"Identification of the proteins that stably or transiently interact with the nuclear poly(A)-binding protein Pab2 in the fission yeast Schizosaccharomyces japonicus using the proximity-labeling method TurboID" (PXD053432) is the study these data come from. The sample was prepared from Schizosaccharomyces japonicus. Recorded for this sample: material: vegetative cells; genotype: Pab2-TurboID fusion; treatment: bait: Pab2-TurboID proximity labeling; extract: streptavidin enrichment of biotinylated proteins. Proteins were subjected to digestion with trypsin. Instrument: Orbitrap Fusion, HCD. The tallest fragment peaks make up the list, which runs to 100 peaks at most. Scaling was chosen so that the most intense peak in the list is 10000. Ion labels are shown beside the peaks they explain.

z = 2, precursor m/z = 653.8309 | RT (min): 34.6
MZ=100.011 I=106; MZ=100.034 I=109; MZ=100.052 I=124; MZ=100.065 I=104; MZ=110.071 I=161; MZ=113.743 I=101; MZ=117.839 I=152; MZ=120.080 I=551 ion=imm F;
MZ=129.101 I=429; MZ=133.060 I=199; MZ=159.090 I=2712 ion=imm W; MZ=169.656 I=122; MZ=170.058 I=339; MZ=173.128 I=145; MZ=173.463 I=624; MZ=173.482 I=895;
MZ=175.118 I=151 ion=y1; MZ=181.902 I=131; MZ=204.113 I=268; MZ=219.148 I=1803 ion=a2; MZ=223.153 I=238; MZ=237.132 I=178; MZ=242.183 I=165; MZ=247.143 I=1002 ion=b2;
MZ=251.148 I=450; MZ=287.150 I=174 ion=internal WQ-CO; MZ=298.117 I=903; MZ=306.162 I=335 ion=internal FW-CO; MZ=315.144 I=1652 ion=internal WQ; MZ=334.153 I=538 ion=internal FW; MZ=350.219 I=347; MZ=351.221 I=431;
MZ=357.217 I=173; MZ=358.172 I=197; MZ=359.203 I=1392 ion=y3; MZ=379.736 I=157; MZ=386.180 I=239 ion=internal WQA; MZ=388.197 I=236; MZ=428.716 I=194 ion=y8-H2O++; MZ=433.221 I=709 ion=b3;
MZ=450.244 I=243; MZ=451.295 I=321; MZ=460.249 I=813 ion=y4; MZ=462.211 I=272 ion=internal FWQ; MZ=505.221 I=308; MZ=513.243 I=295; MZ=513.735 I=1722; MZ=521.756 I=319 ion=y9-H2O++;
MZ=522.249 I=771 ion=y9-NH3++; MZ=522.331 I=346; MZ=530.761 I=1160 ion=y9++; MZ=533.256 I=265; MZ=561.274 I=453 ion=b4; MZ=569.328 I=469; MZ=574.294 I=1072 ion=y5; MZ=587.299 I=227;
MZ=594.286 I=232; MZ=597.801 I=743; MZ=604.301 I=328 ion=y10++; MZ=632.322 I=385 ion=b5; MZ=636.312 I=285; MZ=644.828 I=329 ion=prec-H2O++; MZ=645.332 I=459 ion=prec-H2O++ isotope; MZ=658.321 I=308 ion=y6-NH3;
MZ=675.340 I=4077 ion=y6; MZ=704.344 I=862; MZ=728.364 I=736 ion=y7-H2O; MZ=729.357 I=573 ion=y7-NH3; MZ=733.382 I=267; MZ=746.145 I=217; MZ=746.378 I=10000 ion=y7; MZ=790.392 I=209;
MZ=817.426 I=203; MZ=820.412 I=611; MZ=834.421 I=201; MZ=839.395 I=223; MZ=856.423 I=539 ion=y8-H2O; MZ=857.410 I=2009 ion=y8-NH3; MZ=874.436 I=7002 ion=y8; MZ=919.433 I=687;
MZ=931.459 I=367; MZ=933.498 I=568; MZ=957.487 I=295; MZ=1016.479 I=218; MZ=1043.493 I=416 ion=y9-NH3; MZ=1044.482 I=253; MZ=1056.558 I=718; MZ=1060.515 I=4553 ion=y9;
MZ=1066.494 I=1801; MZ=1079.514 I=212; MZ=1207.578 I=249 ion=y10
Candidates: {"VFWQATNTPSR": "99%"}
Molecular formula: C59H87N17O17
Calculated monoisotopic mass: 1305.6466 Da
Error: +0.5 ppm
Explained intensity: 70%
Bonds covered: 9 of 10
Organism: Schizosaccharomyces japonicus
Measured neutral mass: 1305.647 Da
Stretches of unproven order: P9-S10